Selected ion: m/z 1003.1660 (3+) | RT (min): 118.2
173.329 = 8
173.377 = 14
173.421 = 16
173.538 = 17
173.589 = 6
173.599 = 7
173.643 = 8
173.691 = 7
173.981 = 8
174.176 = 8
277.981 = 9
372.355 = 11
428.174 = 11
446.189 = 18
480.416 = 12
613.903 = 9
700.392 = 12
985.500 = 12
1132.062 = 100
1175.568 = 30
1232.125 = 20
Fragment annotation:
700.392  y5
1132.062  y21++
1175.568  y22++ +S
1232.125  y23++ +L
446.189  b5
428.174  b5-H2O
Top hit: TDSAAVLSPGSGVSFTC(cm)VATLEGVHFQLR
Probability: 0.60
Runners-up: none of these - 0.40
Measured neutral mass: 3006.476 Da

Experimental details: The sample originates from Sus scrofa. The sample: material: vocal fold; treatment: native (not decellularized). Protease for the digest: trypsin. Note that the instrument was Orbitrap Fusion.